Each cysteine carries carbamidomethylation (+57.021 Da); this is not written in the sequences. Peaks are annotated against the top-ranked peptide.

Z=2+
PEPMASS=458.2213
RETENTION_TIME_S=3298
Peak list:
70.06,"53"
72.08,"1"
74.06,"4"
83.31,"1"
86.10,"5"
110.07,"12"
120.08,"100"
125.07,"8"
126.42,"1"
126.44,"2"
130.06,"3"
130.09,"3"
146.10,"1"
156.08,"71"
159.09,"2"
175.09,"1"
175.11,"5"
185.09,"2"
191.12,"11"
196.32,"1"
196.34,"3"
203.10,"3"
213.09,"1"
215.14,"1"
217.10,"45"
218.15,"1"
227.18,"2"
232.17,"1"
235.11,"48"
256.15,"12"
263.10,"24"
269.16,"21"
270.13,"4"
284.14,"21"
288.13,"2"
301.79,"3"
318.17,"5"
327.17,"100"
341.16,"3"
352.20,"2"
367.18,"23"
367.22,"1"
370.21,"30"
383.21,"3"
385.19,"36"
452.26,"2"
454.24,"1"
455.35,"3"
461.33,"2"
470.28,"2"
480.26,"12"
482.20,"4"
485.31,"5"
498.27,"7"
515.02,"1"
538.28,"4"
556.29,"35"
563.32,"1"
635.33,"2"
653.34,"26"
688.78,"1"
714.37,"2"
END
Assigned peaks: 156.08 (y1 +H), 269.16 (y2 +I), 370.21 (y3 +T), 556.29 (y4 +W), 653.34 (y5 +P), 327.17 (y5++), 263.10 (b2 +FD), 352.20 (y3-H2O), 538.28 (y4-H2O), 635.33 (y5-H2O), 318.17 (y5-H2O++), 235.11 (a2), 185.09 (int DP-CO), 213.09 (int DP), 215.14 (int TI), 256.15 (int PW-CO), 284.14 (int PW), 288.13 (int WT), 367.18 (int PWT-H2O), 385.19 (int PWT), 498.27 (int PWTI), 70.06 (immonium P), 74.06 (immonium T), 86.10 (immonium L/I), 110.07 (immonium H), 120.08 (immonium F), 159.09 (immonium W)
Assignment: FDPWTIH (confidence 0.98)
Modified residues: none
Molecular formula: C45H58N10O11
Theoretical neutral mass: 914.4287 Da
Precursor mass error: -0.7 ppm
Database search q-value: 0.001
From protein: Uncharacterized protein (SMACR_09183, A0A8S8ZJQ0)
Location: 272-278
Organism: Sordaria macrospora
Measured neutral mass: 914.428 Da
Specificity: one end was not made by the enzyme
Order not fixed by the main ion series: F1-D2

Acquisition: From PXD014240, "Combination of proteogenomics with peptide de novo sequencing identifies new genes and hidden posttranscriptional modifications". Sampled organism(s): Sordaria macrospora. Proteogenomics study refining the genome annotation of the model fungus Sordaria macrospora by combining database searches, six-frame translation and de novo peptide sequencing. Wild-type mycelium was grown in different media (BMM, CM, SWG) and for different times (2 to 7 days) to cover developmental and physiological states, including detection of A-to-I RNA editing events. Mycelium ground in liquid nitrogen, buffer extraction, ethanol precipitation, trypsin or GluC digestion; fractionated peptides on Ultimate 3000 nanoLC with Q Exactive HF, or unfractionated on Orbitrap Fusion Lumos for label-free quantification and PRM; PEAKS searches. Conditions of this sample: strain: R19027 (wild type); genotype: wild type; genome: PRJNA391581; material: mycelium; time: 7 days; medium: BMM liquid medium; method: trypsin digestion, pH 8. The digestion used trypsin.